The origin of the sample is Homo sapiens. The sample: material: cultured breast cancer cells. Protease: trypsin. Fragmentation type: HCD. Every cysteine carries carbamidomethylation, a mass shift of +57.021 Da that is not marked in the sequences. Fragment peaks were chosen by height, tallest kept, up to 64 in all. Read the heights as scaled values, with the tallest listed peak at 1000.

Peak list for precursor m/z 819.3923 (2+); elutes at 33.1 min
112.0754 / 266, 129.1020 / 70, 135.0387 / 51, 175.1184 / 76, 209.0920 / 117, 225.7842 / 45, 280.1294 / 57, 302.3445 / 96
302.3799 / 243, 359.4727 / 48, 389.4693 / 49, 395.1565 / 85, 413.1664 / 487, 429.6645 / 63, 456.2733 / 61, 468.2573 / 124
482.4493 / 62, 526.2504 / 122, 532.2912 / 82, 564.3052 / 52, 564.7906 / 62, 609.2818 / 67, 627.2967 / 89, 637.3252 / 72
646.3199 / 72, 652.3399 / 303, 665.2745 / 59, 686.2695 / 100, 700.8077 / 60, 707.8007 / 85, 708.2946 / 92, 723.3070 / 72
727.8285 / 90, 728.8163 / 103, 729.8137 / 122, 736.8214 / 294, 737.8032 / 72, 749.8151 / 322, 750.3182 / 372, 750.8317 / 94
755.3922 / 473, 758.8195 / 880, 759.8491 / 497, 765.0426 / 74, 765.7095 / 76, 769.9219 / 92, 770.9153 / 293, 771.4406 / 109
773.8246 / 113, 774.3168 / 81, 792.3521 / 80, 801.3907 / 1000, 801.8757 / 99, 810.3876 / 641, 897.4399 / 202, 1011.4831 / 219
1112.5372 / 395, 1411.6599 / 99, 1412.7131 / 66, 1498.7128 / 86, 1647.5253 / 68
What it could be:
* (ac)-PSADLTNSSAPSPSHK, probability 99%
Calculated monoisotopic mass: 1636.7693 Da | Precursor mass error: +0.5 ppm | Matched intensity: 32% | From protein: Serine/threonine-protein kinase MARK2 (MARK2, Q7KZI7) | Protein's organism: Homo sapiens | Order taken from the database: S2-D4, S8-A10, P11-S12, P13-K16
Labelled peaks: y4 468.2573; y6 652.3399; y9 897.4399; y10 1011.4831; y11 1112.5372; y15 1498.7128; b4 413.1664; b5 526.2504; b6 627.2967; y1-H2O 129.1020; b2-H2O 209.0920; b3-H2O 280.1294; b4-H2O 395.1565; b6-H2O 609.2818; a1 112.0754; p-H2O^2 810.3876